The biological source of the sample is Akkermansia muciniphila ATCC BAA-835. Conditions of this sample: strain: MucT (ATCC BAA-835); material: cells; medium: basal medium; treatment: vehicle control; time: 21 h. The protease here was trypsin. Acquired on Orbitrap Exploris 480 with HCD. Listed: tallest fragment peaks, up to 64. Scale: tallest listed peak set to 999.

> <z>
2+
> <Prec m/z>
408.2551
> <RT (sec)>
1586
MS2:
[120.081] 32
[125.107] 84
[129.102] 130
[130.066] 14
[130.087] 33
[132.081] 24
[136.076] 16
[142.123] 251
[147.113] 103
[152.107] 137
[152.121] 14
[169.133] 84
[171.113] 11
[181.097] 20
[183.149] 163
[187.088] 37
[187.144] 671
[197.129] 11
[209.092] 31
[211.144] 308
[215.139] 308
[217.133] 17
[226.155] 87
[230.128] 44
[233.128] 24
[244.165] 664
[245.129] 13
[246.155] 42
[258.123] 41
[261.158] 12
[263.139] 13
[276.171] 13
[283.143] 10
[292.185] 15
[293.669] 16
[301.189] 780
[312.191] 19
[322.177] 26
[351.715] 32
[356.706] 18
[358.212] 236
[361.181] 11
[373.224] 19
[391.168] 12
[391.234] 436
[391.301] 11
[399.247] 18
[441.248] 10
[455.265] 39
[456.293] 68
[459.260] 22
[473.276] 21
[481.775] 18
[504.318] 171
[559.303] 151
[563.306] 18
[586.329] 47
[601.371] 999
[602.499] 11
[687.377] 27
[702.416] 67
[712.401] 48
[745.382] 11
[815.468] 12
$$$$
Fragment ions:
120.081 immonium F
129.102 y1-H2O
130.087 y1-NH3
147.113 y1
183.149 internal PL-CO
187.144 a2
197.129 b2-H2O
211.144 internal PL
215.139 b2
217.133 internal FP-CO
226.155 y2-H2O
244.165 y2
245.129 internal FP
261.158 internal LF
301.189 y5²⁺
312.191 b3
351.715 y6²⁺
358.212 internal PLF
373.224 y3-H2O
391.234 y3
399.247 precursor-H2O²⁺
455.265 internal PLFP
459.260 internal TPLF
504.318 y4
601.371 y5
702.416 y6
ID: LTPLFPK
Est. probability: 99%
Modifications: none | Calculated monoisotopic mass: 814.4953 Da | Explained intensity: 79% | Backbone bonds with an ion: 6 of 6 | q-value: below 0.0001 | Neutral mass: 814.496 Da